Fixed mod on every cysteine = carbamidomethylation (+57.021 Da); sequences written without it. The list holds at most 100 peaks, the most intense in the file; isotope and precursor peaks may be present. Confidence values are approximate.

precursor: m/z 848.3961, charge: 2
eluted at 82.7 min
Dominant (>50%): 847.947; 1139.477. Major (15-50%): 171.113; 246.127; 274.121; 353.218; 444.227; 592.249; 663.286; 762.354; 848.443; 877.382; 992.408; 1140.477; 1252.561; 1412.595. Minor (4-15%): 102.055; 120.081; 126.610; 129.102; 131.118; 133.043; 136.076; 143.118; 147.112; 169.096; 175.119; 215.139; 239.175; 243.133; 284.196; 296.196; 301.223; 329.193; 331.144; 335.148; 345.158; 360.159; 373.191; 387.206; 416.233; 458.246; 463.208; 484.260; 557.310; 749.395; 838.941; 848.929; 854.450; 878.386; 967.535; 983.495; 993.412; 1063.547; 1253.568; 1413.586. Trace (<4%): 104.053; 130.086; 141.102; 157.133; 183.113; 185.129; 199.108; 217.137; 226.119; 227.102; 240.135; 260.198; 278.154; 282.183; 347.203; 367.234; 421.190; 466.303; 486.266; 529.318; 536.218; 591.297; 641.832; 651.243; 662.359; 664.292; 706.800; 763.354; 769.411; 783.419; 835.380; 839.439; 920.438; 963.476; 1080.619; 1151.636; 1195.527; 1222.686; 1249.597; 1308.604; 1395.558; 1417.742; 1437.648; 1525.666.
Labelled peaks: y1 +R (175.119), y2 +C (335.148), y3 +Q (463.208), y4 +E (592.249), y5 +A (663.286), y6 +V (762.354), y7 +D (877.382), y8 +D (992.408), y9 +F (1139.477), y10 +I (1252.561), y11 +C (1412.595), y11++ (706.800), y12 +I (1525.666), b2 +VA (171.113), b3 +I (284.196), b4 +C (444.227), b5 +I (557.310), y11-NH3 (1395.558), a2 (143.118), a4 (416.233), a5 (529.318), internal AI-CO (157.133), internal AI (185.129), internal IC-CO (246.127), internal IC (274.121), internal AIC (345.158), internal ICI (387.206), internal CIF (421.190), internal AICI (458.246), internal CIFD (536.218), E immonium (102.055), F immonium (120.081), C(cam) immonium (133.043), y5 iso1 (664.292), y6 iso1 (763.354), y7 iso1 (878.386), y8 iso1 (993.412), y9 iso1 (1140.477), y10 iso1 (1253.568), y11 iso1 (1413.586)
Hits:
1. VAICIFDDVAEQCR (confidence 0.99)
Mods: only the fixed ones
Elemental formula: C71H114N20O24S2
Intensity explained: 60%
Bonds covered: 12 of 13
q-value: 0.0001
Source protein: TOG domain-containing protein (AXG93_1440s1130, A0A176W1X6)
Residues: 902-915
Organism: Marchantia polymorpha
Precursor neutral mass: 1694.778 Da
Order taken from the database: V1-A2

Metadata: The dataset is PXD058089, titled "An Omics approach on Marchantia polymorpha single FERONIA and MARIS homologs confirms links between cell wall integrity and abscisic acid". The sample originates from Marchantia polymorpha. Conditions of this sample: run type: fraction series; material: thallus with rhizoids; pooled conditions: Tak-1, Tak-2, Mpfer-1, Mpmri-1; extract: strong cation exchange fractionation; fraction: SCX fraction 7. enzyme=trypsin. Tandem mass spectra were obtained on Q Exactive Plus by means of HCD fragmentation.